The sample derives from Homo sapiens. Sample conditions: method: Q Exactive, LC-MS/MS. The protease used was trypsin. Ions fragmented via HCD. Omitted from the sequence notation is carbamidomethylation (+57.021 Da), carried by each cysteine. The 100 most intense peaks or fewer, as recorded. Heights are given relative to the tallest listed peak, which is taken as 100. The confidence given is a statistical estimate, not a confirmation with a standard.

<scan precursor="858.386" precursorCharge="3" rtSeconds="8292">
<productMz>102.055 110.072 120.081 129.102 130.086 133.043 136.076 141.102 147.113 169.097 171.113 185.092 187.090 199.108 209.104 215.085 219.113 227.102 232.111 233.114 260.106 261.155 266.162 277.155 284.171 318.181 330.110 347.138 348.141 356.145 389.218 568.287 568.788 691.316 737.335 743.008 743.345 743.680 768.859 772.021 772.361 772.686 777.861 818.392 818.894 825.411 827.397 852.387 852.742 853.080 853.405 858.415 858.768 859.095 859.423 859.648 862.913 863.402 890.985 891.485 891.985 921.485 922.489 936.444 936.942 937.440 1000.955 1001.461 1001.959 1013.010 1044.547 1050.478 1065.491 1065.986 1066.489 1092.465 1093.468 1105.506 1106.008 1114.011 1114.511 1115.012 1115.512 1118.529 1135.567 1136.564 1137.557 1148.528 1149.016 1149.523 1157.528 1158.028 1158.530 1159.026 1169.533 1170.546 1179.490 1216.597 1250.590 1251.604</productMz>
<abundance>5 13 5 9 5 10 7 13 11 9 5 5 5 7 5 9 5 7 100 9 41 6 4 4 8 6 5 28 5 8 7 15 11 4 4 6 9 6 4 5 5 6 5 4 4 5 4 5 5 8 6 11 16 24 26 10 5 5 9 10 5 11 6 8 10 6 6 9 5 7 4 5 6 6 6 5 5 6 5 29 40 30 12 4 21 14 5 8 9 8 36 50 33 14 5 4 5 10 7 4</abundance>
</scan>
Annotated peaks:
m/z 232.111: a2
m/z 1158.028: y18++ isotope
m/z 260.106: b2
m/z 1114.511: y17++ isotope
m/z 1157.528: y18++
m/z 1158.530: y18++ 2nd isotope
m/z 1115.012: y17++ 2nd isotope
m/z 1114.011: y17++
m/z 347.138: b3
m/z 1135.567: y8
m/z 568.287: y8++
m/z 1136.564: y8 isotope
m/z 1159.026: y18++ 3rd isotope
m/z 110.072: immonium H
m/z 1115.512: y17++ 3rd isotope
m/z 147.113: y1
m/z 568.788: y8++ isotope
m/z 936.942: y14++ isotope
m/z 133.043: a1
m/z 743.345: y17+++ isotope
m/z 233.114: a2 isotope
m/z 1001.461: y15++ isotope
m/z 129.102: y1-H2O
m/z 284.171: y2
m/z 1148.528: y18-H2O++
m/z 356.145: int. PEE
m/z 936.444: y14++
m/z 136.076: immonium Y
m/z 227.102: int. PE
m/z 1250.590: y9
m/z 199.108: int. PE-CO
m/z 743.680: y17+++ 2nd isotope
m/z 743.008: y17+++
m/z 937.440: y14++ 2nd isotope
m/z 1105.506: y17-NH3++
m/z 1000.955: y15++
m/z 130.086: y1-NH3
m/z 772.021: y18+++
m/z 862.913: y13++
m/z 1106.008: y17-NH3++ isotope
m/z 185.092: int. SP
m/z 772.361: y18+++ isotope
m/z 852.387: precursor-H2O+++
m/z 1001.959: y15++ 2nd isotope
m/z 120.081: immonium F
m/z 348.141: b3 isotope
m/z 102.055: immonium E
m/z 1118.529: y8-NH3
m/z 1251.604: y9 isotope
m/z 266.162: y2-H2O
m/z 691.316: y10++
Likeliest peptide: CVSPEEFTEIMN[Deamidated]QREQFYHK, probability 99%
Modifications: deamidation on N12 | Source protein: Hydroxymethylglutaryl-CoA synthase, mitochondrial (HMGCS2, P54868) | Protein positions: 454-473 | Observed mass: 2572.136 Da | Order not shown by the fragments: C1-V2, P4-E5, T8-I10, Q13-Y18